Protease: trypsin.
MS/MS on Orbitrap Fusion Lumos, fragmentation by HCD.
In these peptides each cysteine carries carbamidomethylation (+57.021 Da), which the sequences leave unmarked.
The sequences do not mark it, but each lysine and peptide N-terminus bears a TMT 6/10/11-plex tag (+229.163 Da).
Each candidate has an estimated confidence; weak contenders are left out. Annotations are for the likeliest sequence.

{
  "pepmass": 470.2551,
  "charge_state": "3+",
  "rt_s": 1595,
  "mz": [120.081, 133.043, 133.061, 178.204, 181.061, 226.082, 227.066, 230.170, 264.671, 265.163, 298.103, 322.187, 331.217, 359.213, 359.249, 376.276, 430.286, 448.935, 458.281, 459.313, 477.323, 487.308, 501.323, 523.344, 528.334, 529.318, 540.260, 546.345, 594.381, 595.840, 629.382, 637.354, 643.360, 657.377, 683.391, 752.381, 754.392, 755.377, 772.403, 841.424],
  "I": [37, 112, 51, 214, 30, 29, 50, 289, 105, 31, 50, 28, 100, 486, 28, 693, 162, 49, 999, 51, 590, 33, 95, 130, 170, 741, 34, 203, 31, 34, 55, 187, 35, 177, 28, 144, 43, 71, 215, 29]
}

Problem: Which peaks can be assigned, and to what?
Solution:
imm(C(cam))	133.043
whole tag	230.170
a1	331.217
b1	359.213
y1-17	359.249
y1	376.276
a2	430.286
b2	458.281
y2-18	459.313
y2	477.323
a3	501.323
b3	529.318
a4	629.382
y3	637.354
b4	657.377
y4	752.381
b5-18	754.392
b5-17	755.377
b5	772.403

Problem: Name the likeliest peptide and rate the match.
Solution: EVAQDCTK, very strong, 99%